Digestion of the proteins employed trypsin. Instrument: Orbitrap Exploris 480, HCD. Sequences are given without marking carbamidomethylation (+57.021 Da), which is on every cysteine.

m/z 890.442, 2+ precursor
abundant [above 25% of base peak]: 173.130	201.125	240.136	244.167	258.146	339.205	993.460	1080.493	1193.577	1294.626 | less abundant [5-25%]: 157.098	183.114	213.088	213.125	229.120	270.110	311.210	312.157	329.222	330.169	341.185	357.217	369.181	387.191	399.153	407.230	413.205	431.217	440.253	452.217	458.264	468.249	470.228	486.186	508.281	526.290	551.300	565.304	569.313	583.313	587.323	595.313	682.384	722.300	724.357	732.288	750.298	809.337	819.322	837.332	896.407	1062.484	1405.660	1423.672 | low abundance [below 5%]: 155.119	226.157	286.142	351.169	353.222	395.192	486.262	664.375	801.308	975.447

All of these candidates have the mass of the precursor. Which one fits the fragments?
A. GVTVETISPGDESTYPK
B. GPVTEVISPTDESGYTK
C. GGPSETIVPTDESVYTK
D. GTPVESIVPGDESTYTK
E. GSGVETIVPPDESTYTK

GVTVETISPGDESTYPK, listed as A. b and y ions with a match: 15 for A, 2 for B, 0 for C, 0 for D and 0 for E.

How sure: 99%
Interpreted peaks:
157.098: b2
173.130: int VT-CO
183.114: int VT-H2O
201.125: int VT
226.157: y2-H2O
229.120: int VE
240.136: b3-H2O
244.167: y2
258.146: b3
270.110: int PGD
312.157: int TVE-H2O
329.222: a4
330.169: int TVE
339.205: b4-H2O
357.217: b4
399.153: int PGDE
407.230: y3
431.217: int TVET
458.264: a5
468.249: b5-H2O
486.186: int PGDES
486.262: b5
508.281: y4
595.313: y5
682.384: b7-H2O
724.357: y6
896.407: y8
975.447: y9-H2O
993.460: y9
1062.484: y10-H2O
1080.493: y10
1193.577: y11
1294.626: y12
1405.660: y13-H2O
1423.672: y13